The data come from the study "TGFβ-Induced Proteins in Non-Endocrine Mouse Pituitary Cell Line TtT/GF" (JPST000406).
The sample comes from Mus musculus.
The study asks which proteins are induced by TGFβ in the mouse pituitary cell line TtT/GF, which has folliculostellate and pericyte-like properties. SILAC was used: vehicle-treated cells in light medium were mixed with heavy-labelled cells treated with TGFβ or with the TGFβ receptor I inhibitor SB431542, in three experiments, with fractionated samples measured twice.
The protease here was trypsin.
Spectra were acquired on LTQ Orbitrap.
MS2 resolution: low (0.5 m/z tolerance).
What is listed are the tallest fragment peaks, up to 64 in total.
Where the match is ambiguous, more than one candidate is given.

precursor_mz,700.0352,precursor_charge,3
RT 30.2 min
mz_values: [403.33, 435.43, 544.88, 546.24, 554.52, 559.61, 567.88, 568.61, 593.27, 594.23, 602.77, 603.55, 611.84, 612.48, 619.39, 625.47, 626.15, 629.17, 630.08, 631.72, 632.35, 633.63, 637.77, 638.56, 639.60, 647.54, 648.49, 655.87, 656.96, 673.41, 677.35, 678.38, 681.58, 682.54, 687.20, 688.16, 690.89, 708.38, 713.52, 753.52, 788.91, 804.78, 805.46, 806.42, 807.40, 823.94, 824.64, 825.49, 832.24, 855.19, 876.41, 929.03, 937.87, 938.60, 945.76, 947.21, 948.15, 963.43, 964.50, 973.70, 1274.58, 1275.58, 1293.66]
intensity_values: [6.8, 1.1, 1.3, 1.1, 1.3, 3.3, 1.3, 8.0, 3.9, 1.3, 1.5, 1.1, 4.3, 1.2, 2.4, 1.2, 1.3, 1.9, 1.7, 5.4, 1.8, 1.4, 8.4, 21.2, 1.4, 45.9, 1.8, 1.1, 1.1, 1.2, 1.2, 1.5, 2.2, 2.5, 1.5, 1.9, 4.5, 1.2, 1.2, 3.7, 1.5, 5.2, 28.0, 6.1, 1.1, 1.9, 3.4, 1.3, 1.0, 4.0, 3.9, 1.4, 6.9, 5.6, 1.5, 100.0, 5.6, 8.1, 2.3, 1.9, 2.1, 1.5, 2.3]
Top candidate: AK(+6)PSPEHAPTISAPDASGPQK(+6)
Est. probability: 99%
Calculated monoisotopic mass: 2097.0893 Da
Share of listed intensity explained: 64%
Cleavages seen: 7 of 20
From protein: Peroxisomal biogenesis factor 19 (Pex19, Q8VCI5)
Protein positions: 32-52
Measured neutral mass: 2097.084 Da
Stretches of unproven order: A1-K2, P3-S4, P5-A8, P9-I11, P14-D15, A16-K21
Peak labels: {"403.33": "y8 2+", "593.27": "y6", "594.23": "y6 isotope", "611.84": "b12 2+", "631.72": "y19 3+", "637.77": "y13 2+", "647.54": "b13 2+", "805.46": "y8", "855.19": "y17 2+", "876.41": "y9", "947.21": "y19 2+", "963.43": "y10", "1274.58": "y13", "1275.58": "y13 isotope", "1293.66": "b13"}